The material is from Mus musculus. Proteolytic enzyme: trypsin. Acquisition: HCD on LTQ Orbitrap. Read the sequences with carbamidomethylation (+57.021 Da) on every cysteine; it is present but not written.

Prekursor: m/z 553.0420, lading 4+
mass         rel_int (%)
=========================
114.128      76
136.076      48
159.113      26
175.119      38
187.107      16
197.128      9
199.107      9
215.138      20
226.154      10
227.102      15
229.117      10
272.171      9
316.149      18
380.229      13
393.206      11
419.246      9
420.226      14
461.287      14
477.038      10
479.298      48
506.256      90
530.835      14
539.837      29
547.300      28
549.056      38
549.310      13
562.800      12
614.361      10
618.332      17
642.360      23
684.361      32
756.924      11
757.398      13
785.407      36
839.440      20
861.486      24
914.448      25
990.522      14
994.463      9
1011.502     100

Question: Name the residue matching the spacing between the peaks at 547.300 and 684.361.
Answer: The spacing of 137.061 matches histidine (H), whose residue mass is 137.059.

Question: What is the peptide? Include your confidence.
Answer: (+28.03)-LHTVYQSVELPETHQMLR
Certainty: 0.90
Could also be: nothing close

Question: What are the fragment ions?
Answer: y8 at 1011.502, y8^2+ at 506.256, a1 at 114.128, b4 at 479.298, immonium Y at 136.076, y1 at 175.119, y6 at 785.407, y5 at 684.361, y4 at 547.300, int(SV-CO) at 159.113, y7 at 914.448, b5 at 642.360, b7-H2O at 839.440, int(SVE) at 316.149, int(SV) at 187.107, int(PE) at 227.102, b7-H2O^2+ at 420.226, b4-H2O at 461.287, b3 at 380.229, y9^2+ at 562.800, y6^2+ at 393.206, int(VE) at 229.117, int(PE-CO) at 199.107, y3 at 419.246, y8-NH3 at 994.463